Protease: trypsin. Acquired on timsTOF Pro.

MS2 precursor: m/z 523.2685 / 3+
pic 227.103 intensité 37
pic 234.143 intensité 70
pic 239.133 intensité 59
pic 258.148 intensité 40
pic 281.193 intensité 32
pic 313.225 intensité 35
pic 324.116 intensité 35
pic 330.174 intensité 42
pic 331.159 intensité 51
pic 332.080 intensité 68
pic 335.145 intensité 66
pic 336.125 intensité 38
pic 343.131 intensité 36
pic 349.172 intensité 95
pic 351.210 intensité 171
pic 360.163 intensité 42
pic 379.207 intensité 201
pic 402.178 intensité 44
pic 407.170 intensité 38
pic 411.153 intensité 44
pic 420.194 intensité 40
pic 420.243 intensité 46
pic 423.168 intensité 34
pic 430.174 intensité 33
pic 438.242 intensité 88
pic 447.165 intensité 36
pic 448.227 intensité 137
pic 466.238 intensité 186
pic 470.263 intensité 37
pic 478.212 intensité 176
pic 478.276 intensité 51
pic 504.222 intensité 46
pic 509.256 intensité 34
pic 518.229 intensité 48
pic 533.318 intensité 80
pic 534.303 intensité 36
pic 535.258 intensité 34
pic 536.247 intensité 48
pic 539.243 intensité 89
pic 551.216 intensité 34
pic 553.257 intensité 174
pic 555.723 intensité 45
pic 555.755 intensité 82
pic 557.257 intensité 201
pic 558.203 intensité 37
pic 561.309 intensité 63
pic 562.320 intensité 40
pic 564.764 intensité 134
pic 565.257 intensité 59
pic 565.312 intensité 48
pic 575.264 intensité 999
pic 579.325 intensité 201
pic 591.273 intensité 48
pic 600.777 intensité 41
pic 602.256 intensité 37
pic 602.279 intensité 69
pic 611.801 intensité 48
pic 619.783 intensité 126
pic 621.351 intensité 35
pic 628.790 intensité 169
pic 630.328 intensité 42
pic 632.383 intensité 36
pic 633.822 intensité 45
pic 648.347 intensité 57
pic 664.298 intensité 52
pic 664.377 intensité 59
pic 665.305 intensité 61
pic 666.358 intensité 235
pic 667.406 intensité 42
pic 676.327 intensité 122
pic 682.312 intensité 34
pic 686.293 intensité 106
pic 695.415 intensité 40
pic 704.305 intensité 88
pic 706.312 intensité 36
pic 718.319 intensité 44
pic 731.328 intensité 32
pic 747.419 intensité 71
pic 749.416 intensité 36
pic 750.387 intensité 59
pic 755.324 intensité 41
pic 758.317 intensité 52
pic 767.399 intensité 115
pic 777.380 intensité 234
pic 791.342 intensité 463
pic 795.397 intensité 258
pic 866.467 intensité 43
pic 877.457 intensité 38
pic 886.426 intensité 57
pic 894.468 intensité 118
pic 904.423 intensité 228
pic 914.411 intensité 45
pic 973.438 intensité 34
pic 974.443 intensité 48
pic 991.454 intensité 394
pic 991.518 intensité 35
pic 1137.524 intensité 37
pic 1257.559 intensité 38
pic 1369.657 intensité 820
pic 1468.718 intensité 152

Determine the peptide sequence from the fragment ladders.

The neutral mass of the precursor (m/z 523.2685, 3+) is 1566.784 Da.

y series, C-terminal end first, starting from the mass of water plus a proton (19.018):
y2 234.143: +215.125 = a gap (could be K + S, in either order)
y3 349.172: +115.029 = D
y4 478.212: +129.040 = E
y5 575.264: +97.052 = P
y6 704.305: +129.041 = E
y7 791.342: +87.037 = S
y8 904.423: +113.081 = L/I
y9 991.454: +87.031 = S
y? 1369.657: +378.203 = a gap of unknown composition
y? 1468.718: +99.061 = V
From the last y ion to the whole peptide (MH+): 99.07 = V

Combined: VV[378.203]SLSEPED[215.125]. These steps give only the mass of each gap. L stands for leucine or isoleucine, which have the same mass.

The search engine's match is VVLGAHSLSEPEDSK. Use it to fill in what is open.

LGAH weighs 378.202, for the gap of 378.203.
SK weighs 215.127, for the gap of 215.125.
The whole peptide comes to 1566.789 Da, against 1566.784 measured.

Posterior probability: 0.99
Fragment assignments:
* 227.103 = internal EP
* 234.143 = y2
* 331.159 = y3-H2O
* 349.172 = y3
* 379.207 = internal LGAH
* 478.212 = y4
* 555.755 = y10-H2O(2+)
* 557.257 = y5-H2O
* 564.764 = y10(2+)
* 575.264 = y5
* 591.273 = y11-H2O(2+)
* 619.783 = y12-H2O(2+)
* 628.790 = y12(2+)
* 664.377 = b7
* 676.327 = y13-H2O(2+)
* 686.293 = y6-H2O
* 704.305 = y6
* 791.342 = y7
* 886.426 = y8-H2O
* 904.423 = y8
* 973.438 = y9-H2O
* 974.443 = y9-NH3
* 991.454 = y9
* 1369.657 = y13
* 1468.718 = y14